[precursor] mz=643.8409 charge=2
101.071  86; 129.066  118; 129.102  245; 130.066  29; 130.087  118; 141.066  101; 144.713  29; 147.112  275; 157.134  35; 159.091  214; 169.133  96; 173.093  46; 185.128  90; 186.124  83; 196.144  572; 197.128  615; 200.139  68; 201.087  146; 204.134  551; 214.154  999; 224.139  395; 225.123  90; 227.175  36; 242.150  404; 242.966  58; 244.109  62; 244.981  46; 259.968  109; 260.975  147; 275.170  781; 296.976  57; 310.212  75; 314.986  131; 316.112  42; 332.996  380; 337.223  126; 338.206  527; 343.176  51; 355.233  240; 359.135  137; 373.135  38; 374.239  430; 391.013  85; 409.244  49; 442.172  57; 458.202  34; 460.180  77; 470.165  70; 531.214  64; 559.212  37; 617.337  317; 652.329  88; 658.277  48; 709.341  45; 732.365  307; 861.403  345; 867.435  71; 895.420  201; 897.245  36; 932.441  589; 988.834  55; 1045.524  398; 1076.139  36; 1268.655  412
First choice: QLLAEDGWVAGK [high, 99%]
PTMs: none
Precursor mass error: +0.5 ppm
Explained intensity: 71%
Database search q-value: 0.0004
Measured neutral mass: 1285.667 Da
Order not shown by the fragments: Q1-L2, G7-W8
Peak labels:
  147.112 y1 +K
  204.134 y2 +G
  275.170 y3 +A
  374.239 y4 +V
  617.337 y6 +GW
  732.365 y7 +D
  861.403 y8 +E
  932.441 y9 +A
  1045.524 y10 +L
  242.150 b2 +QL
  355.233 b3 +L
  129.102 y1-H2O
  130.087 y1-NH3
  186.124 y2-H2O
  224.139 b2-H2O
  225.123 b2-NH3
  337.223 b3-H2O
  338.206 b3-NH3
  409.244 b4-NH3
  652.329 b6-H2O
  895.420 b8-H2O
  101.071 a1
  214.154 a2
  129.066 AG internal
  157.134 LA-CO internal
  173.093 AE-CO internal
  185.128 LA internal
  201.087 AE internal
  227.175 LL internal
  244.109 GW internal
  316.112 AED internal
  343.176 GWV internal
  359.135 DGW internal
  373.135 AEDG internal
  458.202 DGWV internal
  159.091 imm. W

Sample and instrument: Protease for the digest: trypsin. Mass spectrometer: Q Exactive. Processing: isotope clusters collapsed and converted to charge 1; other peaks left as measured.